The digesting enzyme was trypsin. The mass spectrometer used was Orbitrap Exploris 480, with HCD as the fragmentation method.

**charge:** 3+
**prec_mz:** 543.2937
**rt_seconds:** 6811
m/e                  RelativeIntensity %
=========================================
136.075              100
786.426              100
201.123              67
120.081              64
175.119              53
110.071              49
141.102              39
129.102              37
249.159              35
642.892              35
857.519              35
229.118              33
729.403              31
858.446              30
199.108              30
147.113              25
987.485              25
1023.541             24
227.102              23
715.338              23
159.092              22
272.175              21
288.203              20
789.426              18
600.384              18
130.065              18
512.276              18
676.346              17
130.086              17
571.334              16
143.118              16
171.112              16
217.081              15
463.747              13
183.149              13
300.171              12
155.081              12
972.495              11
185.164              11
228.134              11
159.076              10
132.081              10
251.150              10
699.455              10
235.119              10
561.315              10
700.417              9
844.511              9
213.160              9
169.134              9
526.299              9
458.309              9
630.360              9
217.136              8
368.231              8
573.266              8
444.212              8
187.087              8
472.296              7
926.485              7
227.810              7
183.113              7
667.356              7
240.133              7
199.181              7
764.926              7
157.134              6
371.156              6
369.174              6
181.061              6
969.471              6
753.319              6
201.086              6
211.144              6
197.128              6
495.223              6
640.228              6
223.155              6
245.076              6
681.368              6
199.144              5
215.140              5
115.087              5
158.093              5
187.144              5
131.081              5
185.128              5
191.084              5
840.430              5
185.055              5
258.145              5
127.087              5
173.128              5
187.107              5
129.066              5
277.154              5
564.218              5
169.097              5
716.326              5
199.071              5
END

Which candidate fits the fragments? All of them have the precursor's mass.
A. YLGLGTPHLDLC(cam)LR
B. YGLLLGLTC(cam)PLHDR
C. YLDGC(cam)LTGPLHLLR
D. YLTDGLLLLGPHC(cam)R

Candidate A: YLGLGTPHLDLC(cam)LR.

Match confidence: almost certain, 99%
Marked peaks:
ion	m/z
y1	175.12
y2	288.20
y4	561.32
y5	676.35
y6	789.43
y7	926.49
y7++	463.75
y8	1023.54
y8++	512.28
b2	277.15
y1-NH3	158.09
y12-H2O++	667.36
a2	249.16
internal GLG	228.13
imm. H	110.07
imm. Y	136.08